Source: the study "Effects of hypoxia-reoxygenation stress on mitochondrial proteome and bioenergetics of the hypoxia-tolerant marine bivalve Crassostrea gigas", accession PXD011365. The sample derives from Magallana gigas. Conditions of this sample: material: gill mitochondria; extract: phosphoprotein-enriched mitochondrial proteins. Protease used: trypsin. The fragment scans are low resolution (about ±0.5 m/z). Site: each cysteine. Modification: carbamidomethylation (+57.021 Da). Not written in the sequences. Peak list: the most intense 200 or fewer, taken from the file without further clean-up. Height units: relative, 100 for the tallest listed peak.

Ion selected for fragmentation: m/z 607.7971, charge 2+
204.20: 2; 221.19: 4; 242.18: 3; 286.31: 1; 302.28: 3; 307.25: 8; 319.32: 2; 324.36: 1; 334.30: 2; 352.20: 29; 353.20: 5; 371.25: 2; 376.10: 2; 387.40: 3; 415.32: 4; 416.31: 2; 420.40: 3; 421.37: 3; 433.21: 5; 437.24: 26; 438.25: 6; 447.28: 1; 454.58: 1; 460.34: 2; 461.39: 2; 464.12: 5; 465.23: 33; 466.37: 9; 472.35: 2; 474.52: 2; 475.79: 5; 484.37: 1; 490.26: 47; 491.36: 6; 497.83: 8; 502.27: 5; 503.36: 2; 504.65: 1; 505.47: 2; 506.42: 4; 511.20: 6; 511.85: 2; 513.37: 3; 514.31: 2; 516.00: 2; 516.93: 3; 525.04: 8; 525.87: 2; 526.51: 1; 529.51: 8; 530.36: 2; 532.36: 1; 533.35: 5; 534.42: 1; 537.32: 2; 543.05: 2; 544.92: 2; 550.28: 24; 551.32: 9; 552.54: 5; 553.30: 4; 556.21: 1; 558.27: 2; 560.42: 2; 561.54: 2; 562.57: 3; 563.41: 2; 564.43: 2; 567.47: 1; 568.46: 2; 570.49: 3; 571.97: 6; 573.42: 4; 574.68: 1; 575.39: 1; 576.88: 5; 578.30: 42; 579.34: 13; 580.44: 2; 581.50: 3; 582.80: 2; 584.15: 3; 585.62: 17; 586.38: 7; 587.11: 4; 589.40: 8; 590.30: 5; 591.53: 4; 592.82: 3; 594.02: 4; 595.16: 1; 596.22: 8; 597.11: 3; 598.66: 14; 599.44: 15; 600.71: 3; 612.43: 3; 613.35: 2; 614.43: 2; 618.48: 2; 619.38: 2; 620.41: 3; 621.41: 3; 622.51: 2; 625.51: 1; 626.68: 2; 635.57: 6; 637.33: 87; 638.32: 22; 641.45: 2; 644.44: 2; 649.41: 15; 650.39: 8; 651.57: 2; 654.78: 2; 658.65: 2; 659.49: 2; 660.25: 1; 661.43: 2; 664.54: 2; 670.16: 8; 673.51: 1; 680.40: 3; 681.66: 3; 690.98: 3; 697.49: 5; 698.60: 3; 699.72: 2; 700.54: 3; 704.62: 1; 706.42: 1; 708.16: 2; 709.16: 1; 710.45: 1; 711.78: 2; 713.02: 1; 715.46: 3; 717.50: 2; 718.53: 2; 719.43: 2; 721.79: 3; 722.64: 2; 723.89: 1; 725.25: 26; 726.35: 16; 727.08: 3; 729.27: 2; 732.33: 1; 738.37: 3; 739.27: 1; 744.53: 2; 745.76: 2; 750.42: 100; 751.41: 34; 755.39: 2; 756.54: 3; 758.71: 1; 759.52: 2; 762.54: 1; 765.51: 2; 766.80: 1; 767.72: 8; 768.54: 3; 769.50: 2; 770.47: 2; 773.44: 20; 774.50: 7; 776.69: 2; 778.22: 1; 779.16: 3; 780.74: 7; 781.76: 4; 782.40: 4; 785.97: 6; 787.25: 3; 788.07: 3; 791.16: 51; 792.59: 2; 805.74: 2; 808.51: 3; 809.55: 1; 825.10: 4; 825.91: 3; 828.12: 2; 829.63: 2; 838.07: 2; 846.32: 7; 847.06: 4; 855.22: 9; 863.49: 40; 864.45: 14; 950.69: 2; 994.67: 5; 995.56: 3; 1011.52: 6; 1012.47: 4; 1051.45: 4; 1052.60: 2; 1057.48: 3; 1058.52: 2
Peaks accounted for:
| m/z | ion |
|---|---|
| 204.20 | y2 |
| 433.21 | y4 |
| 490.26 | y5 |
| 637.33 | y6 |
| 750.42 | y7 |
| 863.49 | y8 |
| 497.83 | y9++ |
| 221.19 | b2 |
| 352.20 | b3 |
| 465.23 | b4 |
| 578.30 | b5 |
| 725.25 | b6 |
| 782.40 | b7 |
| 1011.52 | b9 |
| 437.24 | a4 |
| 550.28 | a5 |
| 598.66 | prec-H2O++ |
| 353.20 | b3 M+1 |
| 466.37 | b4 M+1 |
| 491.36 | y5 M+1 |
| 579.34 | b5 M+1 |
| 638.32 | y6 M+1 |
| 751.41 | y7 M+1 |
| 864.45 | y8 M+1 |
| 1012.47 | b9 M+1 |
Assignment: YGMIIFGNDGK
Est. probability: 0.99
Modified residues: none
Theoretical neutral mass: 1213.5801 Da
Intensity explained: 49%
Measured neutral mass: 1213.580 Da
Order not shown by the fragments: Y1-G2, N8-D9, G10-K11